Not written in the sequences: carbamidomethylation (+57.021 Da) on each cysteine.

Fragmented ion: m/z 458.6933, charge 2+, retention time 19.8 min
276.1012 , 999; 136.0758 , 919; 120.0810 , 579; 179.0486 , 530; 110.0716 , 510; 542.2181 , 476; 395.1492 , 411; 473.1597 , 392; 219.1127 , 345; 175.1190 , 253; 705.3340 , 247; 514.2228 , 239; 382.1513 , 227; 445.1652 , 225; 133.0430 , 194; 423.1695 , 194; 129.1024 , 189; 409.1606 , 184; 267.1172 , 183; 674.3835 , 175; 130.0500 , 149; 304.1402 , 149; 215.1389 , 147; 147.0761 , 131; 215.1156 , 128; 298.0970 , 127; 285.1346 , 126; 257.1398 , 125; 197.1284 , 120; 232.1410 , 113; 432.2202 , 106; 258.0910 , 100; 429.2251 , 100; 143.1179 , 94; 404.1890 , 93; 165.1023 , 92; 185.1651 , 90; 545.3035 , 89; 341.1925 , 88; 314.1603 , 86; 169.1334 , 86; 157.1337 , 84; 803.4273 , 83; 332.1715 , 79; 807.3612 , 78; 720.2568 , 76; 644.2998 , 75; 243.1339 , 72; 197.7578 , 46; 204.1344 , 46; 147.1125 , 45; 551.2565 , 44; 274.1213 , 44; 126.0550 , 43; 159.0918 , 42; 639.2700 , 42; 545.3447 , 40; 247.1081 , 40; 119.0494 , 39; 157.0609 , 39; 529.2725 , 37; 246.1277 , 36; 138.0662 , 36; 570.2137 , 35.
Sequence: VPCHFPC [good, 95%]
Modified residues: only the fixed ones; Mass error: -1.2 ppm; Matched intensity: 43%; Bonds covered: 5 of 6; Residues whose order the peaks leave open: C3-H4
Ion assignments: y2 276.1012, F immonium 120.0810, y1 179.0486, H immonium 110.0716, y4-H2O 542.2181, internal-PCH 395.1492, internal-CHF 445.1652, C(cam) immonium 133.0430, y3 423.1695, y6++ 409.1606, b2 197.1284, y2-H2O 258.0910, a2 169.1334, y5 720.2568, internal-PCHFP 639.2700

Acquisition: Organism of origin: Homo sapiens. Experimental condition: material: sputum. Digestion enzyme: trypsin. Mass spectrometer used: Q Exactive HF.